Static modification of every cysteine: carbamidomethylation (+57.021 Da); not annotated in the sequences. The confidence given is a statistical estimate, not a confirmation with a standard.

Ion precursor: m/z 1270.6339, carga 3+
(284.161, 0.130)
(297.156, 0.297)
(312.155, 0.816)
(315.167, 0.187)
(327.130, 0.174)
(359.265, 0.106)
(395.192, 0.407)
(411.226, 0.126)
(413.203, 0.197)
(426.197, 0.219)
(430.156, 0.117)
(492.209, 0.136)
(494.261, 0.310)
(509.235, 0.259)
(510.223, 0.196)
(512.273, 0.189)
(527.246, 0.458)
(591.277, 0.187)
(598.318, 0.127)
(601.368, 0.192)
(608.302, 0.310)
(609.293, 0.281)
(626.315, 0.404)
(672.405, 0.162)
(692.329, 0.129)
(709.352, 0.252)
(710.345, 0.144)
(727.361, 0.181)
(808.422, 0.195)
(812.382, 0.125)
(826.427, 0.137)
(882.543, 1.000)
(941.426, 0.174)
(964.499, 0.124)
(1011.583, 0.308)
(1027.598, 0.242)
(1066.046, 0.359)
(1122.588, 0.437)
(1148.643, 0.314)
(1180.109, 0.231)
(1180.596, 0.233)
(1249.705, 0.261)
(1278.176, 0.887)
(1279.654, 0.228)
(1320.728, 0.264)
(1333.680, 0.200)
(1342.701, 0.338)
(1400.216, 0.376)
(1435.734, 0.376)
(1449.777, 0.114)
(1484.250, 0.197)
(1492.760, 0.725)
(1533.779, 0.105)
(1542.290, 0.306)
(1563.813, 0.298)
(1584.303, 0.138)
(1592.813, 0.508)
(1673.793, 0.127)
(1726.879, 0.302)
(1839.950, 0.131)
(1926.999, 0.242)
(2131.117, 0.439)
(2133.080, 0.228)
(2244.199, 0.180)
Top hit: VTNPDVTVNADEPVDIGFSLYNEATHEPLANQLVK (0.99)
Theoretical neutral mass: 3808.8796 Da | Bond coverage: 25 of 34 | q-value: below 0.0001 | Protein match: Peptidase (FRAAL0640, Q0RSY9) | Protein positions: 77-111 | Species: Frankia alni | Neutral mass: 3808.880 Da | Residues whose order the peaks leave open: V1-N3, P4-D5, P13-V14, G17-F18, P28-L29, N31-Q32, L33-K35
Fragment matches: b3-H2O (297.156), internal PDV (312.155), b3 (315.167), internal NPD (327.130), y3 (359.265), b4-NH3 (395.192), internal EPLA (411.226), internal PDVT (413.203), internal NPDV (426.197), internal NADE (430.156), b5-H2O (509.235), b5-NH3 (510.223), internal PDVTV (512.273), b5 (527.246), a6 (598.318), y5 (601.368), b6-H2O (608.302), b6-NH3 (609.293), b6 (626.315), y6 (672.405), b7-H2O (709.352), b7-NH3 (710.345), b7 (727.361), b8-H2O (808.422), b8 (826.427), y8 (882.543), y9 (1011.583), y19++ (1066.046), y20++ (1122.588), y10 (1148.643), y21++ (1180.109), y11 (1249.705), y23++ (1278.176), y12 (1320.728), y24-H2O++ (1333.680), y24++ (1342.701), y25++ (1400.216), y26++ (1435.734), y13 (1449.777), y27-NH3++ (1484.250), y27++ (1492.760), y28-NH3++ (1533.779), y28++ (1542.290), y14 (1563.813), y29-NH3++ (1584.303), y29++ (1592.813), y15 (1726.879), y16 (1839.950), y17 (1926.999), y19 (2131.117), y20 (2244.199)

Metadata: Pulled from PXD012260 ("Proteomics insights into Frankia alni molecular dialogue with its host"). Biological source: Frankia alni ACN14a. Recorded for this sample: strain: ACN14a. Cleaved with trypsin. Data acquired on Q Exactive.